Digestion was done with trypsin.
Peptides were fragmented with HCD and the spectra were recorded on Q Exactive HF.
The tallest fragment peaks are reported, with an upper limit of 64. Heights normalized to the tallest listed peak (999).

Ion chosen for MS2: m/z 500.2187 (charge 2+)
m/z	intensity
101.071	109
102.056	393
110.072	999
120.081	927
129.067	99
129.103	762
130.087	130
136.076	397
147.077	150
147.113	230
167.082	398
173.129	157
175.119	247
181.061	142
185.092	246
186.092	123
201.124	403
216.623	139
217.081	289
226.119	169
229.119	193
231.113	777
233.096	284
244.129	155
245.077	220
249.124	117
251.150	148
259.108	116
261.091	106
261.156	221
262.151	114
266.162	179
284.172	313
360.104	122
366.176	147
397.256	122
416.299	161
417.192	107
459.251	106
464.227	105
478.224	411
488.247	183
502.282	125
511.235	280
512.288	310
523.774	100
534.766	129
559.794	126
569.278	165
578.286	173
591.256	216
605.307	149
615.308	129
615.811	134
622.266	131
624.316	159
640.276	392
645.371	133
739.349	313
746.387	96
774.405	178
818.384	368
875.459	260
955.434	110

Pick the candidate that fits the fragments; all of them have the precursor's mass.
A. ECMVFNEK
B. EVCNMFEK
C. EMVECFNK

Which one? C, EMVECFNK. The number of matched b and y ions is 1 for A, 2 for B and 6 for C.

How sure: secure, 99%
Ions assigned:
102.056	a1
120.081	imm. F
129.103	y1-H2O
130.087	y1-NH3
147.113	y1
233.096	a2
244.129	y2-NH3
261.091	b2
261.156	y2
511.235	y4
622.266	y5-H2O
640.276	y5
739.349	y6